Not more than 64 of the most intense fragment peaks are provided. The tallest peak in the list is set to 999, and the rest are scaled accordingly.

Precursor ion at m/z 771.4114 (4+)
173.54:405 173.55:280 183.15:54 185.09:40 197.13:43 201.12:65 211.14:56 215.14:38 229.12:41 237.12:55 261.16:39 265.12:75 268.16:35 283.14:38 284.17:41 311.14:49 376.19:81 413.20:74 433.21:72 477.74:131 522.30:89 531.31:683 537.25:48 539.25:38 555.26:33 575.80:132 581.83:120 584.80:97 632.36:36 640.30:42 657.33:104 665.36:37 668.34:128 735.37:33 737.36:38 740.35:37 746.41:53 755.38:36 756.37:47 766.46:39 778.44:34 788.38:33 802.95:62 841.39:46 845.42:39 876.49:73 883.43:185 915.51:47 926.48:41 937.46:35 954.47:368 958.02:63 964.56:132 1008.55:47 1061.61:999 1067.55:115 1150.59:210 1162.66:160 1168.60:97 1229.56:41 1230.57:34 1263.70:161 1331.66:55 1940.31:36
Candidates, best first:
#1 LPPC[+57.0215]SLSQALTYFLDITTPPTQLQLHK, probability 90%
#2 PLPC[+57.0215]SLSQALTYFLDITTPPTQLQLHK, probability 5%
The peaks leave doubt about the order of one residue pair.
Modifications: carbamidomethylation on C4
Formula: C141H224N34O41S
Theoretical neutral mass: 3081.6209 Da
Error: -1.4 ppm
Matched intensity: 72%
Backbone bonds with an ion: 17 of 26
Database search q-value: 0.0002
Order taken from the database: L1-P2, P3-S5, D15-I16, P20-T21, Q22-L25, H26-K27
Peaks accounted for, assuming the first: 1061.61 y9, 531.31 y9^2+, 954.47 b9, 1150.59 b11-H2O, 883.43 b8, 1263.70 y11, 1162.66 y10, 964.56 y8, 668.34 b6, 581.83 y10^2+, 1067.55 b10, 1168.60 b11, 522.30 y9-H2O^2+, 376.19 int FLD, 265.12 int TY, 876.49 y15^2+, 201.12 int SL, 958.02 y16^2+, 802.95 y14^2+, 211.14 b2, 237.12 int TY-CO, 1331.66 b12, 183.15 a2, 746.41 y13^2+, 311.14 int YF, 537.25 b5-H2O, 1008.55 y17^2+, 197.13 int LT-H2O, 284.17 y2, 926.48 a9, 229.12 int LD, 261.16 int FL, 766.46 y6, 737.36 b7-H2O, 215.14 int LT, 539.25 int YFLD, 283.14 int YF-CO, 665.36 int PPTQLQ, 755.38 b7, 632.36 y11^2+, 555.26 b5

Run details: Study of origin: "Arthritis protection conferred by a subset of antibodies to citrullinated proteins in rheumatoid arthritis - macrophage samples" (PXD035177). Source organism: Mus musculus. Sample conditions: material: macrophage protein extract; treatment: LPS stimulation overnight; dose: 500 ng/ml LPS; extract: immunoprecipitation with biotinylated monoclonal antibody. Proteolysis was carried out with trypsin. Spectra from Orbitrap Fusion Lumos, fragmentation method HCD.